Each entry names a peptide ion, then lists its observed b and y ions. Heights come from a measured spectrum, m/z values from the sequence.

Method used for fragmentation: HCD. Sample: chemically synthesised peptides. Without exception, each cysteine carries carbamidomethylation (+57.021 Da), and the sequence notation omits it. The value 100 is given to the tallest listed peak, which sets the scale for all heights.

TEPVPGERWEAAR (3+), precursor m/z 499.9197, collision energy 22
231.0975 30 b2+
536.2701 34 y9++
585.8044 2 y10++
634.3307 100 y11++

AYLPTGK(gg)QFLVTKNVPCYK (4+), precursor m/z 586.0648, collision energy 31
147.1128 7 y1+
235.1077 52 b2+
284.1334 1 y4++
310.1761 4 y2+
348.1918 7 b3+
454.7366 4 y7++
470.2068 2 y3+
505.2604 7 y8++
546.2922 1 b5+
554.7946 7 y9++
567.2595 30 y4+
580.3151 5 y13+++
599.3223 3 y14+++
603.3137 1 b6+
611.3367 6 y10++
633.0049 3 y15+++
665.3558 100 y16+++
684.8708 6 y11++
703.0505 27 y17+++
748.9001 6 y12++
757.4049 2 y18+++
780.3709 14 y6+
898.4798 13 y14++
908.4658 6 y7+
949.0037 11 y15++
997.5300 7 y16++
1009.5135 12 y8+
1108.5819 5 y9+
1221.6660 1 y10+

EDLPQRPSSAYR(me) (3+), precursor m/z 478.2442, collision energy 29
189.1346 4 y1+
245.0768 10 b2+
347.6796 1 y6++
423.2350 1 y3+
425.7301 8 y7++
489.7594 17 y8++
510.2671 2 y4+
538.2858 100 y9++
594.8278 11 y10++
652.3413 4 y11++
694.3519 7 y6+

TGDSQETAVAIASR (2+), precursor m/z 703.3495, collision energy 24
159.0764 10 b2+
175.1190 7 y1+
262.1510 23 y2+
274.1034 35 b3+
333.1881 94 y3+
361.1354 23 b4+
446.2722 42 y4+
489.1940 28 b5+
517.3093 100 y5+
523.2855 6 y10++
566.8015 7 y11++
616.3777 59 y6+
618.2366 32 b6+
624.3149 3 y12++
652.8257 4 y13++
687.4148 67 y7+
719.2842 13 b7+
788.4625 96 y8+
790.3214 18 b8+
889.3898 20 b9+
917.5051 79 y9+
960.4269 14 b10+
1045.5636 23 y10+
1073.5110 13 b11+
1132.5957 15 y11+
1144.5481 3 b12+
1247.6227 4 y12+

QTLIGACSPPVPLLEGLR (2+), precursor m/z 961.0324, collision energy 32
175.1190 7 y1+
230.1135 33 b2+
343.1976 33 b3+
345.2245 12 y3+
456.2816 7 b4+
474.2671 5 y4+
513.3031 4 b5+
545.8346 23 y10++
584.3402 5 b6+
587.3511 5 y5+
797.4880 46 y7+
831.4029 2 b8+
896.5564 2 y8+
993.6091 19 y9+
1090.6619 100 y10+
1177.6940 39 y11+
1337.7246 37 y12+
1408.7617 14 y13+
1465.7832 74 y14+
1578.8672 14 y15+
1691.9513 2 y16+

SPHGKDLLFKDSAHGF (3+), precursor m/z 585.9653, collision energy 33
166.0863 52 y1+
185.0921 48 b2+
223.1077 70 y2+
311.6508 3 b6++
322.1510 42 b3+
360.1666 100 y3+
368.1928 18 b7++
379.1725 6 b4+
381.1825 42 y7++
424.7349 21 b8++
431.2037 12 y4+
454.7167 48 y8++
498.2691 9 b9++
507.2674 6 b5+
511.2587 27 y9++
518.2358 36 y5+
567.8007 33 y10++
619.8300 3 b11++
622.2944 21 b6+
625.3142 9 y11++
633.2627 100 y6+
689.3617 9 y12++
698.8646 9 b13++
717.8724 58 y13++
735.3784 27 b7+
761.3577 79 y7+
767.3940 6 b14++
786.4019 42 y14++
848.4625 18 b8+
908.4261 61 y8+
995.5309 9 b9+
1021.5101 12 y9+
1134.5942 3 y10+
1249.6212 6 y11+

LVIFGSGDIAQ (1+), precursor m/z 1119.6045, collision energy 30
213.1598 100 b2+
326.2438 80 b3+
331.1976 16 y3+
473.3122 15 b4+
530.3337 9 b5+
617.3657 10 b6+
647.2995 32 y7+
789.4141 26 b8+
794.3679 41 y8+
907.4520 14 y9+

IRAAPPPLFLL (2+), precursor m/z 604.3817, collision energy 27
132.1019 2 y1+
245.1860 31 y2+
255.1634 3 b5++
303.6897 22 b6++
352.2161 45 b7++
392.2544 5 y3+
408.7581 49 b8++
412.2667 10 b4+
482.2924 85 b9++
509.3195 4 b5+
538.8344 19 b10++
602.3912 1 y5+
606.3722 2 b6+
699.4440 3 y6+
796.4968 7 y7+
816.5090 100 b8+
963.5775 93 b9+
1076.6615 5 b10+

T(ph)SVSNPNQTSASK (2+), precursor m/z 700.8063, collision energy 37
147.1128 7 y1+
234.1448 14 y2+
269.0533 1 b2+
305.1819 7 y3+
368.1217 6 b3+
392.2140 14 y4+
416.7116 11 y8++
473.7331 1 y9++
493.2617 19 y5+
621.3203 9 y6+
735.3632 9 y7+
832.4159 100 y8+
946.4589 18 y9+
1033.4908 54 y10+
1132.5593 3 y11+
1219.5913 5 y12+

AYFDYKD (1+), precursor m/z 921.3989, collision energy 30
235.1077 100 b2+
262.1397 75 y2+
382.1761 16 b3+
425.2031 58 y3+
497.2031 74 b4+
540.2300 23 y4+
660.2664 11 b5+
687.2985 33 y5+
850.3618 12 y6+

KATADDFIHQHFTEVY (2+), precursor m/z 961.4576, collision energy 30
182.0812 6 y1+
200.1394 8 b2+
281.1496 7 y2+
301.1870 7 b3+
372.2242 4 b4+
487.2511 16 b5+
511.2399 2 y4+
564.2776 5 b10++
602.2780 15 b6+
632.8071 28 b11++
660.8222 2 y10++
706.3413 35 b12++
749.3464 7 b7+
756.8651 23 b13++
795.3672 15 y6+
821.3864 100 b14++
861.8915 18 y14++
862.4305 30 b8+
870.9207 83 b15++
897.4101 4 y15++
923.4258 4 y7+
999.4894 19 b9+
1060.4846 16 y8+
1127.5480 22 b10+
1173.5687 3 y9+
1264.6069 9 b11+
1320.6372 5 y10+
1411.6753 3 b12+
1435.6641 4 y11+